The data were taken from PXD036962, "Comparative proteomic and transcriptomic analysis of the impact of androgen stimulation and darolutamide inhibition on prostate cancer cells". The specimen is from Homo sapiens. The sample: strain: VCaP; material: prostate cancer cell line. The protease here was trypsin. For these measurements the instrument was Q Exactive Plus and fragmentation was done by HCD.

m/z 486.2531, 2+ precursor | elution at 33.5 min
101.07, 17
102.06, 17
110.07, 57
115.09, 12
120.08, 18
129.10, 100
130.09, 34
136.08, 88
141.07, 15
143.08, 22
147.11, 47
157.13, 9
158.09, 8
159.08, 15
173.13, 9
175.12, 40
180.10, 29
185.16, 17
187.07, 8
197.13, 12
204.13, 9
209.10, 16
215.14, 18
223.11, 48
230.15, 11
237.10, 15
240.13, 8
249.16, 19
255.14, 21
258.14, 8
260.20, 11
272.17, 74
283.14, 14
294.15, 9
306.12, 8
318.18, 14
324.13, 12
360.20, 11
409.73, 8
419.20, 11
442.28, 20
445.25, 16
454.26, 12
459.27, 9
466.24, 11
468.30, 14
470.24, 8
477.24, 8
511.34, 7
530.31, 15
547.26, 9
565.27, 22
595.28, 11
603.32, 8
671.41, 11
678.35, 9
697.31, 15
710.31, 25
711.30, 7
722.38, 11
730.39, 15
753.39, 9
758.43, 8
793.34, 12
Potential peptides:
  [Formyl]-AHSIQIM[Oxidation]K (prob. 80%)
Measured neutral mass: 970.492 Da
Peak annotations: imm(Q) at 101.07, imm(H) at 110.07, y1-H2O at 129.10, y1-NH3 at 130.09, y1 at 147.11, a2 at 209.10, y2-CH4SO at 230.15, b2 at 237.10, b5++ at 283.14, y2 at 294.15, b3-H2O at 306.12, b3 at 324.13, b4-H2O at 419.20, int HSIQ at 466.24, b5-H2O at 547.26, b5 at 565.27, y6-CH4SO at 671.41, b6 at 678.35